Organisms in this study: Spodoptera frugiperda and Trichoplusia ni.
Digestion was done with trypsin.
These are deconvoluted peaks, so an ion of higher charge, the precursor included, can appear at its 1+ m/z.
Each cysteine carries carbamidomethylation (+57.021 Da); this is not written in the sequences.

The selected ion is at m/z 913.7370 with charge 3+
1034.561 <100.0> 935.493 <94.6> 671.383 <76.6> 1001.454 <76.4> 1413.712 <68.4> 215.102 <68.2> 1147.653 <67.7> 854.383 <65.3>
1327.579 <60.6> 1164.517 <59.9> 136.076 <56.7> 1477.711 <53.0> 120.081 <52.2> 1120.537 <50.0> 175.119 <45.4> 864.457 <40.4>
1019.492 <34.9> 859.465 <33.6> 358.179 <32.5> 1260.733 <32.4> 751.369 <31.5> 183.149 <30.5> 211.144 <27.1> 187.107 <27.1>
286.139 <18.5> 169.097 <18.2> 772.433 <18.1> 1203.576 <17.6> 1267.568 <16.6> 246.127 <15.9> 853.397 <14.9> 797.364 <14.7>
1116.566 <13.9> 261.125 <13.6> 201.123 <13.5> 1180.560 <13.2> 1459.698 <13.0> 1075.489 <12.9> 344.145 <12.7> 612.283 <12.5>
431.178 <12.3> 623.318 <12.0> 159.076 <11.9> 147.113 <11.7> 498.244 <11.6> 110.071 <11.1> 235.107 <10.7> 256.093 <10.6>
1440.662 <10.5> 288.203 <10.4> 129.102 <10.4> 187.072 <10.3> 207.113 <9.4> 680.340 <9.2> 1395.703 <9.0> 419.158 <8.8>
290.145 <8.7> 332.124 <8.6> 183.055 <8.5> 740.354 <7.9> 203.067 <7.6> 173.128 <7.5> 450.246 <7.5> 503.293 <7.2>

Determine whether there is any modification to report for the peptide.
No.

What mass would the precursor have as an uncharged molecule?
That works out to 2738.189 Da: (m/z − 1.00728) × 3.

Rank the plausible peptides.
VDASDSFFSLDDIYYFGGQNAHDR
Confidence: 99%

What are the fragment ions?
110.071 = immonium H, 120.081 = immonium F, 136.076 = immonium Y, 175.119 = y1, 187.107 = a2, 215.102 = b2, 286.139 = b3, 290.145 = y2, 344.145 = int(LDD), 431.178 = int(SLDD), 498.244 = y4, 612.283 = y5, 797.364 = y7, 854.383 = y8, 1001.454 = y9, 1164.517 = y10, 1327.579 = y11, 1440.662 = y12

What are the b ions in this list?
b2 and b3.